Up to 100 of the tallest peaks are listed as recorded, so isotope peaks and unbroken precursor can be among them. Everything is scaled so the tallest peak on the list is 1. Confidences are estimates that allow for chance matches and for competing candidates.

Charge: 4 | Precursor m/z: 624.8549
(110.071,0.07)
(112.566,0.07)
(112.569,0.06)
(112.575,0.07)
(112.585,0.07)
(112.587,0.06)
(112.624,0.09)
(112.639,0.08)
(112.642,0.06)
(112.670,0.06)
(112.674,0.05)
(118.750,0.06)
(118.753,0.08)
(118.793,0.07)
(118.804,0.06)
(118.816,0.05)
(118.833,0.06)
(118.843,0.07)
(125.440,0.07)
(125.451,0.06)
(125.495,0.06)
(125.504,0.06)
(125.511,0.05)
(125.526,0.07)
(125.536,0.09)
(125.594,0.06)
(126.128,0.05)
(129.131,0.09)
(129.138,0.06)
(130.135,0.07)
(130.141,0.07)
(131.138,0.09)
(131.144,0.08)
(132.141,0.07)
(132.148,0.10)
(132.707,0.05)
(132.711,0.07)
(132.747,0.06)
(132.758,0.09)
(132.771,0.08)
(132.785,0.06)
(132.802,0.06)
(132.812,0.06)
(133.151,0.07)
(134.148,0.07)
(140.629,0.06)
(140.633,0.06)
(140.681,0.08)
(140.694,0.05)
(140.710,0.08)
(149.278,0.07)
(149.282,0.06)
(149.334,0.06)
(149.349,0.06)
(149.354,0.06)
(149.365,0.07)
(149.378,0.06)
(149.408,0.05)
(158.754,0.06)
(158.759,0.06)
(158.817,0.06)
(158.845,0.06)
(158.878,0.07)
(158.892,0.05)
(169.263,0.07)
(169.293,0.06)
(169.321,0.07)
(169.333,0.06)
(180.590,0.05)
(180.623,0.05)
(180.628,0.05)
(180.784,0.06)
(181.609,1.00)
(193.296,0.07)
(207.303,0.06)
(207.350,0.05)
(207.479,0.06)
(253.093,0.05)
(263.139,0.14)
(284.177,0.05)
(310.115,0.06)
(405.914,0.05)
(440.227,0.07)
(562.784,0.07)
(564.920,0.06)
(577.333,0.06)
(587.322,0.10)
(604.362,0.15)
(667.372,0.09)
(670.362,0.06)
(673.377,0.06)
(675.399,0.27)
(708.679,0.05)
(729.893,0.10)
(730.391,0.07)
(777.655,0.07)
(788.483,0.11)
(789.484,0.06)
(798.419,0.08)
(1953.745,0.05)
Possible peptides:
1. (tmtpro)-DLAALLHDGIPVVSSSSGK(tmtpro) and a sodium ion in place of a proton (+21.982 Da), position not fixed by the fragments | 0.40
2. other | 0.60
Annotated peaks: [(110.071, "Imm-H"), (126.128, "reporter"), (129.131, "reporter"), (129.138, "reporter"), (130.135, "reporter"), (130.141, "reporter"), (131.138, "reporter"), (131.144, "reporter"), (132.141, "reporter"), (132.148, "reporter"), (133.151, "reporter"), (134.148, "reporter"), (604.362, "b3"), (673.377, "b10++"), (675.399, "b4"), (729.893, "y12++"), (730.391, "y12++ 13C"), (788.483, "b5"), (789.484, "b5 13C"), (798.419, "y13++")]

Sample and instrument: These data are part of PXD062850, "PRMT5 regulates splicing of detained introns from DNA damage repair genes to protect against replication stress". Sample origin: Homo sapiens. Conditions of this sample: material: Merkel cell carcinoma cells. The proteins had been digested by trypsin. Instrument = Orbitrap Eclipse; fragmentation = HCD.